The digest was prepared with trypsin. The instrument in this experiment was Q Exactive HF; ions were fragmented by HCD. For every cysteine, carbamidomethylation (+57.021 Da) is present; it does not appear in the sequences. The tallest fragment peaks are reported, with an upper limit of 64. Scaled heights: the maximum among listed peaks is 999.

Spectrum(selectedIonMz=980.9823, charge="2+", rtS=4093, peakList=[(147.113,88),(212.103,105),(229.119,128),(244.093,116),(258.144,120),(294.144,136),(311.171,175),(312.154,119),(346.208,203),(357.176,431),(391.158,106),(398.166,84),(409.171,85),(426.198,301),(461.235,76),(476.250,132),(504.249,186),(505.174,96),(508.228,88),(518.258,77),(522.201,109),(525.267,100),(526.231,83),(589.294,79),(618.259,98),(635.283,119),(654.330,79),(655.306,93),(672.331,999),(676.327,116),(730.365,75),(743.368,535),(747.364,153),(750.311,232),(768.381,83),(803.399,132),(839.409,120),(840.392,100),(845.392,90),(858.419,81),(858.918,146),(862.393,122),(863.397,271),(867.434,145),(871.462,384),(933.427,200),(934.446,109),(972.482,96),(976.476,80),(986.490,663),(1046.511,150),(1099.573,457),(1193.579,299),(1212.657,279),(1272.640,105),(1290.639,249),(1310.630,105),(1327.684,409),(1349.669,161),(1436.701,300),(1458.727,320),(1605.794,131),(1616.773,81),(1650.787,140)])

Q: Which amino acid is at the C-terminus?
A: K = lysine.

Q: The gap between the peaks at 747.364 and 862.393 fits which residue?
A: Here the gap is 115.029, a match for aspartate (D) with its residue mass of 115.027.

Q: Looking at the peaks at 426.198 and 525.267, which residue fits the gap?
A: Taking the difference yields 99.069, in agreement with valine (V), residue mass 99.068.

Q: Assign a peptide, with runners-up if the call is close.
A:
#1 NPVDVSGVFLADASANDAAK (high)

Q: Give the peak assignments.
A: y1 (147.113); b2 (212.103); b3-17 (294.144); b3 (311.171); internal-PVD (312.154); b4-17 (409.171); b4 (426.198); y5 (518.258); b5 (525.267); y6 (589.294); y7 (676.327); y8 (747.364); b8 (768.381); y9 (862.393); y10 (933.427); y11 (1046.511); b11 (1099.573); y12 (1193.579); y14 (1349.669); y15 (1436.701); y17 (1650.787)